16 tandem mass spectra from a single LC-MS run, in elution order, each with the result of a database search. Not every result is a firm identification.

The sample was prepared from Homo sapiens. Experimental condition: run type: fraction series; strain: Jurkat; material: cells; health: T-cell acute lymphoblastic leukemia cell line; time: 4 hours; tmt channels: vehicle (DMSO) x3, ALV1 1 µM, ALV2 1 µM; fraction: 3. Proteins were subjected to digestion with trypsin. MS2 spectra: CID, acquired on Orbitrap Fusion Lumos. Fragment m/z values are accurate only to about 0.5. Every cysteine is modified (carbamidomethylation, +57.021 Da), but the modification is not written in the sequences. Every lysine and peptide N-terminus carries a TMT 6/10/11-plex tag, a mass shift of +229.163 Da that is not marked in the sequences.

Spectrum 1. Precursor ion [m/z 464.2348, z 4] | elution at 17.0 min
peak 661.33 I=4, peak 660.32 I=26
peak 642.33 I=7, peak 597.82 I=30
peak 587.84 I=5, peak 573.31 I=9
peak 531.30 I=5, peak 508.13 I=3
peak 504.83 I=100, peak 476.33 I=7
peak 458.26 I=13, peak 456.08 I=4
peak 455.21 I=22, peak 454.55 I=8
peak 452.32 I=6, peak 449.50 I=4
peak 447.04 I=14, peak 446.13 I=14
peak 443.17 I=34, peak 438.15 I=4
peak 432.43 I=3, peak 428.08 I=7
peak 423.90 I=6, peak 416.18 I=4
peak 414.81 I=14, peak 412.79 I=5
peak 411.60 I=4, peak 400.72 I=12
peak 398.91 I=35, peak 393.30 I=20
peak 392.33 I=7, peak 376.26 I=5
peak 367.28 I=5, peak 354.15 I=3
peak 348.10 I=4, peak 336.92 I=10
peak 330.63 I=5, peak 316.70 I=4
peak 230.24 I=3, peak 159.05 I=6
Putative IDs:
1. VEN[Deamidated]SWGEDHGHK (0.98)
Mods: deamidation on N3
Chemical formula: C75[13C]8H122N20[15N]2O26
Explained intensity: 60%
Identified fragments:
mz,ion
159.05,Imm-W
336.92,y7 3+
376.26,y1
398.91,y8 3+
443.17,b6-H2O 2+
452.32,b6 2+
458.26,b2
476.33,y6 2+
504.83,y7 2+
573.31,b3
597.82,y8 2+
642.33,b4-H2O
660.32,b4
661.33,b4 isotope

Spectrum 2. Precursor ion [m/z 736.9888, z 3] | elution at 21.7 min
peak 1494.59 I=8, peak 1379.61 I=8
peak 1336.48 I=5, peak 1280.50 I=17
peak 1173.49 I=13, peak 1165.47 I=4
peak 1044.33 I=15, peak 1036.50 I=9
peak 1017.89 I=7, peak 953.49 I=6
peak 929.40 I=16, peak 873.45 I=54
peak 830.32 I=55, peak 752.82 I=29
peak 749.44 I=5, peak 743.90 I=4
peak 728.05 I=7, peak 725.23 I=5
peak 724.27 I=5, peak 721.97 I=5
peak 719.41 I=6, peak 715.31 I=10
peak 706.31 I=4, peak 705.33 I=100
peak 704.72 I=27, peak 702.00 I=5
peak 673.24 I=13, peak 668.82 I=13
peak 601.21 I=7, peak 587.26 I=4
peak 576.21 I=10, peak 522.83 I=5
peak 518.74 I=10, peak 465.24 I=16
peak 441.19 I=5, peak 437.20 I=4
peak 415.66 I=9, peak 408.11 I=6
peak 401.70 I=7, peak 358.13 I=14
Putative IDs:
1. CVTDPAYEDVN[Deamidated]NCHER (0.98)
Mods: deamidation on N11
Chemical formula: C87[13C]4H138N25[15N]O34S2
Explained intensity: 88%
Identified fragments:
mz,ion
358.13,y5 2+
401.70,b5 2+
415.66,y6 2+
437.20,b6 2+
441.19,y3
465.24,y7 2+
518.74,b7 2+
522.83,y8 2+
587.26,y9 2+
601.21,y4
668.82,y10 2+
704.72,y11 2+
705.33,b4
706.31,b4 isotope
715.31,y5
743.90,y12-H2O 2+
752.82,y12 2+
830.32,y6
873.45,b6
929.40,y7
953.49,b14 2+
1017.89,b15 2+
1036.50,b7
1044.33,y8
1165.47,b8
1173.49,y9
1280.50,b9
1336.48,y10
1379.61,b10
1494.59,b11

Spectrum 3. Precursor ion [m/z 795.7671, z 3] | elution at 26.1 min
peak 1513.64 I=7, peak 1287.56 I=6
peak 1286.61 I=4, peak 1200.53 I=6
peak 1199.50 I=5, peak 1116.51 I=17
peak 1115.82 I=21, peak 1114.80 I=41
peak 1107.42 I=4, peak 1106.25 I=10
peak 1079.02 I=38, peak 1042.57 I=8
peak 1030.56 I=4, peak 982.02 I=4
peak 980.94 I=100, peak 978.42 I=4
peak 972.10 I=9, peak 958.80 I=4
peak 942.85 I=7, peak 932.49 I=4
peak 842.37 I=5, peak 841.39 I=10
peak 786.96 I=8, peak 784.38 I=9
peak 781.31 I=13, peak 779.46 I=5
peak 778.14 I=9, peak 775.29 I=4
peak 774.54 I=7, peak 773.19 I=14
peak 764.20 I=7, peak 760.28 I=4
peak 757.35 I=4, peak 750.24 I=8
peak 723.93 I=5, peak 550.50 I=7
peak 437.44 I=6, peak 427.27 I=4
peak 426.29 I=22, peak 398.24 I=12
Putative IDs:
1. PVPPPRPESTGTVGPGQAQQR (0.99)
Mods: only the fixed ones
Chemical formula: C100[13C]4H170N31[15N]O32
Explained intensity: 45%
Identified fragments:
mz,ion
398.24,a2
426.29,b2
427.27,b2 isotope
437.44,b6 2+
757.35,y15 2+
773.19,b13 2+
784.38,y7
841.39,y8
842.37,y8 isotope
980.94,y19 2+
1106.25,b20 2+
1199.50,y12
1286.61,y13
1287.56,b10

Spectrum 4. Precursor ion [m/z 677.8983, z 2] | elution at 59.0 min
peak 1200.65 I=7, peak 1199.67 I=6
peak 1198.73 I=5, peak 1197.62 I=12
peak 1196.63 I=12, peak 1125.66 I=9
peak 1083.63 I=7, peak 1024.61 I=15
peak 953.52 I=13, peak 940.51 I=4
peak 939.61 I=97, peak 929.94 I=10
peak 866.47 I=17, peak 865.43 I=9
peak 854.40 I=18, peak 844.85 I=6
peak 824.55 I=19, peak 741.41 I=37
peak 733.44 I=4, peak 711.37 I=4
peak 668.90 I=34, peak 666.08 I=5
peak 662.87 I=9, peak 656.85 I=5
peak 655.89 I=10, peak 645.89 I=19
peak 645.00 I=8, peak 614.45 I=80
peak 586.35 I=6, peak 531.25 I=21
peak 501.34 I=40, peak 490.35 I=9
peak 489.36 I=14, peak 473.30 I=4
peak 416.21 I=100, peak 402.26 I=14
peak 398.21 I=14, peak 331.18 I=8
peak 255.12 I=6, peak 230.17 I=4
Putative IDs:
1. TAVIPIN[Deamidated]GSPR (0.99)
Mods: deamidation on N7
Chemical formula: C57[13C]4H104N15[15N]O18
Explained intensity: 75%
Identified fragments:
mz,ion
255.12,y2-NH3
331.18,b1
398.21,y4-H2O
402.26,b2
416.21,y4
473.30,a3
501.34,b3
531.25,y5
586.35,a4
614.45,b4
668.90,p-H2O 2+
711.37,b5
741.41,y7
824.55,b6
854.40,y8
939.61,b7
940.51,b7 isotope
953.52,y9
1024.61,y10
1083.63,b9

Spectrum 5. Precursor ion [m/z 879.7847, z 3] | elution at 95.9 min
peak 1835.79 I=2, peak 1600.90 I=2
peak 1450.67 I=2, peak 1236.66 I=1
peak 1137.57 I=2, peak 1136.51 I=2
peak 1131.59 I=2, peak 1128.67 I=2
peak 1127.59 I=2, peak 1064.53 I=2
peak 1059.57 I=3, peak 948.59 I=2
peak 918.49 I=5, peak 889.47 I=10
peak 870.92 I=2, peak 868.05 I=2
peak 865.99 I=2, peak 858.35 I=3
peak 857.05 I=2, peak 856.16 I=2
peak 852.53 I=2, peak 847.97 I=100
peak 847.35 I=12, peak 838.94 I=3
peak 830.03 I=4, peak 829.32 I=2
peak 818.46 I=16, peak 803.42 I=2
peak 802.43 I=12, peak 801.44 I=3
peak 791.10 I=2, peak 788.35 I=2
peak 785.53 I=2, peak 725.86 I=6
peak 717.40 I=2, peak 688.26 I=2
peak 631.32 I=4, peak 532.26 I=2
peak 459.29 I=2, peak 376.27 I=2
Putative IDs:
1. ASSLEACTCQLQGLSPQNSK (0.90)
Mods: only the fixed ones
Chemical formula: C103[13C]8H187N29[15N]2O38S2
Explained intensity: 29%
Identified fragments:
mz,ion
376.27,y1
717.40,b5
725.86,b11 2+
785.53,y5-NH3
788.35,b6
802.43,y5
803.42,y5 isotope
818.46,b13 2+
889.47,y6
918.49,b15 2+
948.59,b7
1059.57,y8
1450.67,b11
1835.79,b15

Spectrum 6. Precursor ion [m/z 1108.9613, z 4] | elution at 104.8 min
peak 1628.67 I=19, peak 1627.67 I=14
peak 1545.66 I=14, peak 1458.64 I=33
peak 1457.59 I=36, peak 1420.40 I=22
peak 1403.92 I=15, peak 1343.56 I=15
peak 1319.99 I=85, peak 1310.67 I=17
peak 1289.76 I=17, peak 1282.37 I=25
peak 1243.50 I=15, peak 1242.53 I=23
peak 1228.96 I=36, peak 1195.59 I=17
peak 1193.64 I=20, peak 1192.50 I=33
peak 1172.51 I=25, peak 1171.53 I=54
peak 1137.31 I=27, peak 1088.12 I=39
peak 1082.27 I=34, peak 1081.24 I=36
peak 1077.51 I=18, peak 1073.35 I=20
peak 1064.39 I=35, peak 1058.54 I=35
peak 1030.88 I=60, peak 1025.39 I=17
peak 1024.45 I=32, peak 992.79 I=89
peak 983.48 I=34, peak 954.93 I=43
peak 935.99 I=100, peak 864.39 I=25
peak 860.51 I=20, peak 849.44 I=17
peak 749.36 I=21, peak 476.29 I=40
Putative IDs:
1. NCETDIDDCRPNPCHNGGSCTDGINTAFCDCLPGFR with an M+1 precursor (0.35)
2. NCETDIDDCRPNPCHN[Deamidated]GGSCTDGINTAFCDCLPGFR (0.35)
3. NCETDIDDCRPNPCHNGGSCTDGIN[Deamidated]TAFCDCLPGFR (0.10)
Identified fragments (best match):
mz,ion
476.29,y4
749.36,y6
849.44,b5
860.51,b12 2+
864.39,y7
935.99,b22 3+
954.93,b23 3+
992.79,b24 3+
1024.45,y8
1025.39,y8 isotope
1064.39,b26 3+
1077.51,b7
1088.12,b27 3+
1171.53,y9
1172.51,y9 isotope
1192.50,b8
1193.64,b8 isotope
1195.59,y31 3+
1228.96,y22 2+
1242.53,y10
1243.50,y10 isotope
1343.56,y11
1457.59,y12
1458.64,y12 isotope
1627.67,y14

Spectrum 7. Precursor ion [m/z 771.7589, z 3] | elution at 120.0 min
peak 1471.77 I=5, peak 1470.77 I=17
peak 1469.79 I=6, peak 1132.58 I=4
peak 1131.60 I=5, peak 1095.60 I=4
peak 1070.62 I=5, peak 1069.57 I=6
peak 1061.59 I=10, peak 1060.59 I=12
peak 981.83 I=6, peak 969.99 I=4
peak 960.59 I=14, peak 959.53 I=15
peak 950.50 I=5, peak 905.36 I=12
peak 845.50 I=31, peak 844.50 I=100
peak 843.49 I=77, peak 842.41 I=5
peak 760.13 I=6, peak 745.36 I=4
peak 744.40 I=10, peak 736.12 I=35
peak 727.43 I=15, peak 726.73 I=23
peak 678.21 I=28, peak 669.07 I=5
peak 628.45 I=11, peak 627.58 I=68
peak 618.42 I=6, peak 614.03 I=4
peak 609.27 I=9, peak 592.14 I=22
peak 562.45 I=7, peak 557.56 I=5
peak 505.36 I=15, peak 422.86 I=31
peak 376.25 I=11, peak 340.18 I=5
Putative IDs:
1. PSTASAVPELATDPELEK (0.99)
Mods: only the fixed ones
Chemical formula: C96[13C]8H171N21[15N]2O35
Explained intensity: 83%
Identified fragments:
mz,ion
376.25,y1
422.86,y5 2+
505.36,y2
592.14,b10 2+
614.03,y9-H2O 2+
618.42,y3
627.58,b11 2+
669.07,b12-H2O 2+
678.21,b12 2+
736.12,y11 2+
744.40,b6
745.36,b6 isotope
843.49,b7
844.50,y5
845.50,y5 isotope
905.36,b16 2+
950.50,y16 2+
959.53,y6
969.99,b17 2+
1060.59,y7
1061.59,y7 isotope
1069.57,b9
1070.62,b9 isotope
1131.60,y8
1132.58,y8 isotope
1469.79,b13
1470.77,y11
1471.77,y11 isotope

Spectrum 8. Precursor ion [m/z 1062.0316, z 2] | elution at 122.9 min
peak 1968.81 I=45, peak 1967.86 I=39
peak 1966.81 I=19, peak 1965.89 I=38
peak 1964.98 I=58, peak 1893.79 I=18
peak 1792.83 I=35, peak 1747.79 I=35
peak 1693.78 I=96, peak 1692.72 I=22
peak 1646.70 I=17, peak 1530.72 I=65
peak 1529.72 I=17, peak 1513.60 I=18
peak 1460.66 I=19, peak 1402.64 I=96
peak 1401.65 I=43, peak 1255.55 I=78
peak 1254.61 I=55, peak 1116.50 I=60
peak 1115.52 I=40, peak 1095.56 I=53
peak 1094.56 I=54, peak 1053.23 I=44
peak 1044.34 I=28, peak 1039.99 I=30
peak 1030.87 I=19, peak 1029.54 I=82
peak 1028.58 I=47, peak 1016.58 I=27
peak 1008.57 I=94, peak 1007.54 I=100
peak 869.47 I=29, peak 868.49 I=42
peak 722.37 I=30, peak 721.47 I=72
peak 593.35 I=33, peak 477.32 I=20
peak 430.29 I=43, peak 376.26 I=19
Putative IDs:
1. TVYQFCSPSCWTK with an M+1 precursor (0.90)
2. TVYQ[Deamidated]FCSPSCWTK (0.10)
A deamidated peptide is hard to tell from a heavier isotope of the unmodified one.
Mods: only the fixed ones
Chemical formula: C90[13C]8H146N20[15N]2O26S2
Explained intensity: 37%
Identified fragments (best match):
mz,ion
376.26,y1
430.29,b2
477.32,y2
593.35,b3
721.47,b4
722.37,b4 isotope
868.49,b5
869.47,b5 isotope
1007.54,y6
1028.58,b6
1094.56,y7
1115.52,b7
1254.61,y8
1401.65,y9
1529.72,y10
1692.72,y11

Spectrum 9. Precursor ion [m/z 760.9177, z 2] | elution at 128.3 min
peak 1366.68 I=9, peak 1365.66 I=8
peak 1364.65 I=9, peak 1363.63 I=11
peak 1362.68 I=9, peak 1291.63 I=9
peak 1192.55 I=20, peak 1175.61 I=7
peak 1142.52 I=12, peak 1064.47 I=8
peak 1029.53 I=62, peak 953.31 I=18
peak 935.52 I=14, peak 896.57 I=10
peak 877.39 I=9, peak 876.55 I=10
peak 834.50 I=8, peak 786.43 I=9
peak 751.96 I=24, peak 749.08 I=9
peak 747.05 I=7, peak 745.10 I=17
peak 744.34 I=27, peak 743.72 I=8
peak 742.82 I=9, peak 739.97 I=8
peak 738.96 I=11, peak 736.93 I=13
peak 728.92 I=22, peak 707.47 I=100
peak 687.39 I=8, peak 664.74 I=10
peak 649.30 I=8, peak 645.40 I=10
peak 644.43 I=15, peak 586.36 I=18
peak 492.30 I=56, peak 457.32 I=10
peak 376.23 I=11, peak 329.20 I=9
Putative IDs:
1. VQQ[Deamidated]TVQDLFGR (0.99)
Mods: deamidation on Q3
Chemical formula: C64[13C]4H110N17[15N]O21
Explained intensity: 42%
Identified fragments:
mz,ion
329.20,b1
457.32,b2
492.30,y4
586.36,b3
687.39,b4
751.96,p-H2O 2+
786.43,b5
834.50,y7
896.57,b6-H2O
935.52,y8
1029.53,b7
1064.47,y9
1142.52,b8
1175.61,y10-NH3
1192.55,y10

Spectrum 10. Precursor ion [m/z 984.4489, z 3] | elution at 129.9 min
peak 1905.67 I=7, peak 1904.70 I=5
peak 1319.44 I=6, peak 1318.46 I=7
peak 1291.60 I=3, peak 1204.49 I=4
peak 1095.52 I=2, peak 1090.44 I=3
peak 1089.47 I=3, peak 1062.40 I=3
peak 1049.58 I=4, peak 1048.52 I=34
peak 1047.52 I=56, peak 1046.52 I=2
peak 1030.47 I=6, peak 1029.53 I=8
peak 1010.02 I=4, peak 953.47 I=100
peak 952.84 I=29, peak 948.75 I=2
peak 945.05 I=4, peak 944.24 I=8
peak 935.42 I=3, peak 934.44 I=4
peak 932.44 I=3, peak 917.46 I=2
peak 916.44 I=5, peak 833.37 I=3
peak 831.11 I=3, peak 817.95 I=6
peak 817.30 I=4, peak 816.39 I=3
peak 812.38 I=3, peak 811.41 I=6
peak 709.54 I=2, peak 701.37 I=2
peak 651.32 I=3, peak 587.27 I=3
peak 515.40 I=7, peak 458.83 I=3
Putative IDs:
1. CLDGSATIPFDQVNDDYCDCK (0.99)
Mods: only the fixed ones
Chemical formula: C118[13C]8H193N29[15N]2O44S3
Explained intensity: 56%
Identified fragments:
mz,ion
651.32,y3
811.41,y4
812.38,y4 isotope
831.11,y11 2+
833.37,b6
916.44,b7-H2O
917.46,b7-H2O isotope
934.44,b7
944.24,y13-H2O 2+ or y13-NH3 2+
952.84,y13 2+
1029.53,b8-H2O
1030.47,b8-H2O isotope
1047.52,b8
1048.52,b8 isotope
1089.47,y6
1090.44,y6 isotope
1095.52,y16 2+
1204.49,y7
1291.60,b10
1318.46,y8
1319.44,y8 isotope
1904.70,y13

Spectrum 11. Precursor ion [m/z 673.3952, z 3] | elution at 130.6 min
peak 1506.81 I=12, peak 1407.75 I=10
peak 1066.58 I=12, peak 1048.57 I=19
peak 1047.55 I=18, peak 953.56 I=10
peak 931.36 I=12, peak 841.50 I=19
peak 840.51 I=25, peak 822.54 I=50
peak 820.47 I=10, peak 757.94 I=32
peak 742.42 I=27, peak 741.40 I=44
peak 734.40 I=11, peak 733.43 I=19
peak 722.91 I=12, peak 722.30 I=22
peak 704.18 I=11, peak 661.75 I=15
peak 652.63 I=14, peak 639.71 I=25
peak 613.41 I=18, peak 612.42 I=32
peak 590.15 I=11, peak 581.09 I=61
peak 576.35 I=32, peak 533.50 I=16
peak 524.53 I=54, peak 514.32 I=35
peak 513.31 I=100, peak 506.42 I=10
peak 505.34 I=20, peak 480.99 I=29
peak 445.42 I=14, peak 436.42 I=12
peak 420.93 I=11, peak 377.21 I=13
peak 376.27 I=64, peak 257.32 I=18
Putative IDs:
1. GIFSVSSASLVEVHK (0.99)
Mods: only the fixed ones
Chemical formula: C86[13C]8H154N20[15N]2O26
Explained intensity: 67%
Identified fragments:
mz,ion
257.32,y2 2+
376.27,y1
377.21,y1 isotope
420.93,y5 2+
445.42,b7-H2O 2+
480.99,b8-H2O 2+
513.31,y2
514.32,y2 isotope
524.53,b9-H2O 2+
533.50,b9 2+
581.09,b10-H2O 2+
590.15,b10 2+
612.42,y3
639.71,b11 2+
704.18,b12 2+
733.43,b5
734.40,b5 isotope
741.40,y4
742.42,y4 isotope
820.47,b6
840.51,y5
953.56,y6
1047.55,b9-H2O

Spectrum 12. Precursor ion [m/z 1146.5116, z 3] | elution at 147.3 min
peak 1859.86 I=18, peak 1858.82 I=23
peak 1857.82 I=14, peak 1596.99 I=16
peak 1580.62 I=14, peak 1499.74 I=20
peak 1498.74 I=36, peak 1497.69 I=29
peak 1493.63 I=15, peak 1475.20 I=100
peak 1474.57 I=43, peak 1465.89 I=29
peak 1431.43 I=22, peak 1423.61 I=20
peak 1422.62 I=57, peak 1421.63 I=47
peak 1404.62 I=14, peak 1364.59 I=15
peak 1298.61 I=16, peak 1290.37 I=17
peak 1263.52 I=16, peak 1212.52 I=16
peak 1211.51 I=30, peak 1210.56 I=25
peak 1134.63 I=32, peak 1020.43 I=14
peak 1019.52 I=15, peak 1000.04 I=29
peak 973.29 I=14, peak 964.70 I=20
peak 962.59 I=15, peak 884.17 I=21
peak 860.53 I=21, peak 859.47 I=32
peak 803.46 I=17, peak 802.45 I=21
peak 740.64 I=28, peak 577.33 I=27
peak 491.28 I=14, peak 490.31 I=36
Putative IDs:
1. MAQN[Deamidated]CQTFSSLSCLSAGTEDCGPQSPFAR (0.30)
2. MAQNCQTFSSLSCLSAGTEDCGPQSPFAR with an M+1 precursor (0.15)
3. MAQ[Deamidated]NCQTFSSLSCLSAGTEDCGPQSPFAR (0.10)
4. MAQNCQ[Deamidated]TFSSLSCLSAGTEDCGPQSPFAR (0.10)
Identified fragments (best match):
mz,ion
490.31,y4
491.28,y4 isotope
577.33,y5
802.45,y7
859.47,y8
860.53,y8 isotope
964.70,b15-H2O 2+
973.29,b15 2+
1000.04,b16-H2O 2+
1019.52,y9
1134.63,y10
1211.51,b8
1212.52,b8 isotope
1263.52,y11
1290.37,b21 2+
1298.61,b9
1364.59,y12
1404.62,y13-NH3
1421.63,y13
1431.43,b24 2+
1465.89,b25-H2O 2+
1474.57,b25 2+
1498.74,b11
1499.74,b11 isotope
1596.99,b27 2+
1858.82,b14
1859.86,b14 isotope

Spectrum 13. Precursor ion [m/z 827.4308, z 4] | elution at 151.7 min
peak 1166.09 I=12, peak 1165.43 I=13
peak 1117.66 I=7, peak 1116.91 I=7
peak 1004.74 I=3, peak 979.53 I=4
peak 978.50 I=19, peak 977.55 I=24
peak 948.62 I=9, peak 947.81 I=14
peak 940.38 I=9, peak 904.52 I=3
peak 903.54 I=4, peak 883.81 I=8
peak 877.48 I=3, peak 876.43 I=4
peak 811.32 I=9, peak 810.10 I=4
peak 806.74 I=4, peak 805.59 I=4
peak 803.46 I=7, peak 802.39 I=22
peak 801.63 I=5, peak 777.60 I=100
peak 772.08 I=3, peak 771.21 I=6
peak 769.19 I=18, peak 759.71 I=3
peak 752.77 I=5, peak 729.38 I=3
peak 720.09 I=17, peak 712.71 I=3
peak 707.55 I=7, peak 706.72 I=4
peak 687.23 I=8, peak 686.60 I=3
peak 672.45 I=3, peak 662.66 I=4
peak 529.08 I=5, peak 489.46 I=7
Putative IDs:
1. QDAQGFTPPQLGASQQYASDFHNVLK with an M+1 precursor (0.85)
Mods: only the fixed ones
Chemical formula: C142[13C]8H227N37[15N]2O45
Explained intensity: 23%
Identified fragments:
mz,ion
489.46,y2
672.45,b4
729.38,b5
876.43,b6
877.48,b6 isotope
947.81,y15 2+
977.55,b7
978.50,b7 isotope
1165.43,y19 2+

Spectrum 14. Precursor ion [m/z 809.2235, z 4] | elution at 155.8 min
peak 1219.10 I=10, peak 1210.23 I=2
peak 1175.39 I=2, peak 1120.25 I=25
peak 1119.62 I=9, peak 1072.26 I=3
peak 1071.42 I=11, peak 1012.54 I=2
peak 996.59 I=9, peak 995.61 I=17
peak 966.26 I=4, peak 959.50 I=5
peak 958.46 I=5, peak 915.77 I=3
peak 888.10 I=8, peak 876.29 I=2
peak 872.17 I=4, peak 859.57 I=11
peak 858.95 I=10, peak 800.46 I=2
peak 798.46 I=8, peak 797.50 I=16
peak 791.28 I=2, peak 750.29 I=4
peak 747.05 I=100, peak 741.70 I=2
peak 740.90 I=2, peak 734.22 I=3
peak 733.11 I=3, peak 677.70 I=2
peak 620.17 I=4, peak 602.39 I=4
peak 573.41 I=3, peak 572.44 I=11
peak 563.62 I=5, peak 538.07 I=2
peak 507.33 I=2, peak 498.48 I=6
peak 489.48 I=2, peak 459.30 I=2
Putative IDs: no peptide assigned

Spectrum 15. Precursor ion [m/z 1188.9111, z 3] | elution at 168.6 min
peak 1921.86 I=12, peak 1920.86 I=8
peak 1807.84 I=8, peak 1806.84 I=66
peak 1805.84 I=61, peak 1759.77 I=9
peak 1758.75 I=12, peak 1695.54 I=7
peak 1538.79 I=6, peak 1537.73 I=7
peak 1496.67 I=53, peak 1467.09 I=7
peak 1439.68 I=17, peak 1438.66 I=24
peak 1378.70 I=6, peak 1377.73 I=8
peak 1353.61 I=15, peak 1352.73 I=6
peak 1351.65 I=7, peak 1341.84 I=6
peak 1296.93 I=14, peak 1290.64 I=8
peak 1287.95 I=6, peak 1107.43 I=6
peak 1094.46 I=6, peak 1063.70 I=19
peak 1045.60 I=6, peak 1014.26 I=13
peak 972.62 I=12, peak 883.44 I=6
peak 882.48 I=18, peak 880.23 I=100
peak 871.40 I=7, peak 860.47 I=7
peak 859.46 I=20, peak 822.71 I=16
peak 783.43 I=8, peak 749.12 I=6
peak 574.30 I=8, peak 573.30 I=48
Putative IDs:
1. EVDPLVYNMSHEDPGN[Deamidated]VSYSEIGGLSEQIR (0.65)
2. EVDPLVYN[Deamidated]MSHEDPGNVSYSEIGGLSEQIR (0.10)
3. EVDPLVYNMSHEDPGNVSYSEIGGLSEQIR with an M+1 precursor (0.10)
Identified fragments (best match):
mz,ion
573.30,b3
574.30,b3 isotope
783.43,b5
822.71,b12 2+
859.46,y8
860.47,y8 isotope
880.23,b13 2+
882.48,b6
883.44,b6 isotope
972.62,y9
1014.26,b16 2+
1045.60,b7
1063.70,y29-H2O 3+ or b17 2+
1094.46,y20 2+
1107.43,b18 2+
1290.64,b9
1296.93,b21 2+
1351.65,y12
1352.73,y12 isotope
1353.61,b22 2+
1377.73,b10
1378.70,b10 isotope
1438.66,y13
1439.68,y13 isotope
1467.09,b25 2+
1496.67,y27 2+
1537.73,y14
1538.79,y14 isotope
1758.75,b13
1759.77,b13 isotope
1921.86,y18

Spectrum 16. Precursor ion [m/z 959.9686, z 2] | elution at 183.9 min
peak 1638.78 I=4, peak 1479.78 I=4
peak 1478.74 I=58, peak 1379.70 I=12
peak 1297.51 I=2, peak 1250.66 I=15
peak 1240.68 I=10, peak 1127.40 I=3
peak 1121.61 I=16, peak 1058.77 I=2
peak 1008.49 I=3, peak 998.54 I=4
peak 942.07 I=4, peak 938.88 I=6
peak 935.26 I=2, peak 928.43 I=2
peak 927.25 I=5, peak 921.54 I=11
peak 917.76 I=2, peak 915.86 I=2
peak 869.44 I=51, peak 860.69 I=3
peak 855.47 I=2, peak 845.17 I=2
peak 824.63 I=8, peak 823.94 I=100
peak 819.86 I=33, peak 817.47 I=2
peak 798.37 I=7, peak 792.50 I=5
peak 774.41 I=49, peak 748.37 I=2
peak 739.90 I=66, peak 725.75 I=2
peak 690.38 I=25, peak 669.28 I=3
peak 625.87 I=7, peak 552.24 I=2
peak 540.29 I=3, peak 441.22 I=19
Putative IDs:
1. TYQGLESLEEVCVY (0.99)
Mods: only the fixed ones
Chemical formula: C82[13C]4H132N17[15N]O29S
Explained intensity: 41%
Identified fragments:
mz,ion
441.22,y3
540.29,y4
669.28,y5
774.41,b5-H2O
792.50,b5
798.37,y6
921.54,b6
998.54,y8
1008.49,b7
1121.61,b8
1127.40,y9
1240.68,y10
1250.66,b9
1297.51,y11
1379.70,b10
1478.74,b11
1479.78,b11 isotope
1638.78,b12